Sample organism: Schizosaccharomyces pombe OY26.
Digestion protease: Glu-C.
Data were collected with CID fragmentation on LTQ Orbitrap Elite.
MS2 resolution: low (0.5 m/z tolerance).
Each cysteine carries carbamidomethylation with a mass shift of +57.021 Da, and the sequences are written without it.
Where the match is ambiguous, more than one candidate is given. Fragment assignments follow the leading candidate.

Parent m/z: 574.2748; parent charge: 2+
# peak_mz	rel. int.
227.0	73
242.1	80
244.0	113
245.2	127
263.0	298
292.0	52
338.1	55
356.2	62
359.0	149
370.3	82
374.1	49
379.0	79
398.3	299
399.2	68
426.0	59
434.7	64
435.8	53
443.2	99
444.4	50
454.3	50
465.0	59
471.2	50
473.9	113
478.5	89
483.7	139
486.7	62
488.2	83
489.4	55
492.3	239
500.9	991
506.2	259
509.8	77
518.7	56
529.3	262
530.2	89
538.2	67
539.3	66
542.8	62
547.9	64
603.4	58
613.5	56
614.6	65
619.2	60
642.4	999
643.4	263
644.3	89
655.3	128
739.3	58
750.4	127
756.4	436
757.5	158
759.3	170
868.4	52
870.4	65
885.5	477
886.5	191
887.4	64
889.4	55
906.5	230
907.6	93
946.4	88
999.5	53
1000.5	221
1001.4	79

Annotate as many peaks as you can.
| m/z | ion |
|---|---|
| 642.4 | b5 |
| 500.9 | b8^2+ |
| 885.5 | b7 |
| 756.4 | b6 |
| 398.3 | b3 |
| 263.0 | y2 |
| 643.4 | b5 iso1 |
| 529.3 | b4 |
| 506.2 | y4 |
| 906.5 | y7 |
| 1000.5 | b8 |
| 886.5 | b7 iso1 |
| 757.5 | b6 iso1 |
| 750.4 | y6 |
| 443.2 | b7^2+ |
| 907.6 | y7 iso1 |
| 530.2 | b4 iso1 |
| 488.2 | y4-H2O |
| 370.3 | a3 |
| 242.1 | b2 |
| 1001.4 | b8 iso1 |
| 399.2 | b3 iso1 |
| 619.2 | y5 |
| 739.3 | b6-NH3 |
| 889.4 | y7-NH3 |
| 868.4 | b7-NH3 |
| 374.1 | y3-H2O |

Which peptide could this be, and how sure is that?
LQRMLNEDE, confident, 99%

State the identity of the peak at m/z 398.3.
m/z 398.3, ion b3, the first 3 residues (LQR), charge 1+.

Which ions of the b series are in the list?
b2, b3, b4, b5, b6, b7 and b8.